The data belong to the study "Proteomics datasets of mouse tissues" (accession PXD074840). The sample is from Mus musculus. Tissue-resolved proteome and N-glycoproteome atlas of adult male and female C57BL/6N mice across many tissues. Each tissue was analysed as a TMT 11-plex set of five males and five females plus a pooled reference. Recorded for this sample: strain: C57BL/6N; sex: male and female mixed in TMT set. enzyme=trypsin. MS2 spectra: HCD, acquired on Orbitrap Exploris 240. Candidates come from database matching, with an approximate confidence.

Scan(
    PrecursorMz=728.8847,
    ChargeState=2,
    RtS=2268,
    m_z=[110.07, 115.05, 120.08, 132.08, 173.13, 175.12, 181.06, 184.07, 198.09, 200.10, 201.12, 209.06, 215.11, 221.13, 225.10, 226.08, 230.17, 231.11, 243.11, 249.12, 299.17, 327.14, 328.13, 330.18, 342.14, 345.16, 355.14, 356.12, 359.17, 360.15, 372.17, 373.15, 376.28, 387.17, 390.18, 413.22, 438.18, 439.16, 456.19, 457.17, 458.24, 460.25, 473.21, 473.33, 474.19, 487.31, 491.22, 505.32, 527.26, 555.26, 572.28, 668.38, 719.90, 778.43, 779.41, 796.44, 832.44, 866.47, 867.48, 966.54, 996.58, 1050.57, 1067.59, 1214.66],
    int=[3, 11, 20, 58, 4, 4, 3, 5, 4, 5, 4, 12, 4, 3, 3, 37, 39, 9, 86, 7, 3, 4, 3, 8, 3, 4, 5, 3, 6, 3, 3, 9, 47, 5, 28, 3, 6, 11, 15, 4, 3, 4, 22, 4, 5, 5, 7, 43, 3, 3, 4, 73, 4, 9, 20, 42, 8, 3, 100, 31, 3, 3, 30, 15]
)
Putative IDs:
1. NQFTVAQYEK(tmt), probability 0.99
Mods: a TMT 6/10/11-plex tag on K10
Chemical formula: C63[13C]4H102N15[15N]O20
Calculated monoisotopic mass: 1455.7561 Da
Share of listed intensity explained: 77%
Backbone bonds with an ion: 8 of 9
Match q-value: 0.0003
Protein match: Sulfotransferase 1 family member D1 (Sult1d1, Q3UZZ6)
Position in protein: 266-275
Species: Mus musculus
Neutral mass: 1455.755 Da
Order not shown by the fragments: N1-Q2
Interpreted peaks: imm F at 120.08 | int. TV-CO at 173.13 | int. AQ at 200.10 | int. TV at 201.12 | a2 at 215.11 | int. FT-CO at 221.13 | b2-H2O at 225.10 | b2-NH3 at 226.08 | cleaved tag at 230.17 | int. FT-H2O at 231.11 | b2 at 243.11 | int. FT at 249.12 | int. VAQ at 299.17 | b3-H2O at 372.17 | b3-NH3 at 373.15 | y1 at 376.28 | b3 at 390.18 | b4-H2O at 473.21 | b4-NH3 at 474.19 | y2-H2O at 487.31 | b4 at 491.22 | y2 at 505.32 | b5-H2O at 572.28 | y3 at 668.38 | y4-H2O at 778.43 | y4-NH3 at 779.41 | y4 at 796.44 | y5 at 867.48 | y6 at 966.54 | y7-NH3 at 1050.57 | y7 at 1067.59 | y8 at 1214.66